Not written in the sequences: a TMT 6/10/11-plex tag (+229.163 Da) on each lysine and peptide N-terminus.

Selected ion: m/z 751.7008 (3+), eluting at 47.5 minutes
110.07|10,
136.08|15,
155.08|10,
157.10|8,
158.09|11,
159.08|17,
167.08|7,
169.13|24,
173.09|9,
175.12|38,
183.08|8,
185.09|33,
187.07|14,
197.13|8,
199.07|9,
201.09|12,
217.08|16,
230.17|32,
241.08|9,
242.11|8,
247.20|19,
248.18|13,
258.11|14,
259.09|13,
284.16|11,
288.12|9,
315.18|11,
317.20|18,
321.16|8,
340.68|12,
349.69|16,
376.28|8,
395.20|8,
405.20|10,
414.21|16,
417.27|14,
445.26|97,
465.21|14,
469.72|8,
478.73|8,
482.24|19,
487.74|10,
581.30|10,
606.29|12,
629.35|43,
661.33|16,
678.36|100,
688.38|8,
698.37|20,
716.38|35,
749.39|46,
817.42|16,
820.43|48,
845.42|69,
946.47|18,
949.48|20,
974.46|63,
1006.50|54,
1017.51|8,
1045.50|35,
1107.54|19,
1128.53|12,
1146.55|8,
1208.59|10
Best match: SQPSSEEATTGEAAPVSGYR (prob. 99%)
Formula: C91[13C]4H150N25[15N]O37
Calculated monoisotopic mass: 2252.0760 Da
Error: +2.0 ppm
Share of listed intensity explained: 88%
Bonds covered: 17 of 19
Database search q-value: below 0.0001
Protein match: PAS domain-containing serine/threonine-protein kinase (PASK, Q96RG2)
Species: Homo sapiens
Stretches of unproven order: P3-S4, G18-Y19
Ions assigned:
136.08,immonium Y
155.08,int(AT-H2O)
157.10,int(PS-CO)
158.09,y1-NH3+
159.08,int(TG)
167.08,int(PS-H2O)
169.13,int(PV-CO)
173.09,int(AT)
175.12,y1+
183.08,int(EA-H2O)
185.09,int(PS)
187.07,int(GE)
197.13,int(PV)
199.07,int(SE-H2O)
201.09,int(EA)
217.08,int(SE)
230.17,cleaved tag
241.08,int(EE-H2O)
258.11,int(GEA)
259.09,int(EE)
284.16,int(PVS)
288.12,int(TGE)
317.20,b1+
321.16,y2-NH3+
395.20,y3+
417.27,a2+
445.26,b2+
465.21,y4-NH3+
482.24,y4+
581.30,y5+
629.35,b4+
661.33,y6-NH3+
678.36,y6+
688.38,a5+
698.37,b5-H2O+
716.38,b5+
749.39,y7+
817.42,a6+
820.43,y8+
845.42,b6+
946.47,a7+
949.48,y9+
974.46,b7+
1006.50,y10+
1017.51,a8+
1045.50,b8+
1107.54,y11+
1128.53,b9-H2O+
1146.55,b9+
1208.59,y12+

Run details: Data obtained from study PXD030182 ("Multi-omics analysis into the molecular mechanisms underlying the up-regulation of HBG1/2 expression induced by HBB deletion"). Species of origin: Homo sapiens. Sample conditions: strain: HUDEP2; material: cells; mixed conditions: wild type and HBB knockout. Digestion was done with trypsin. Spectra were recorded on LTQ Orbitrap using HCD fragmentation.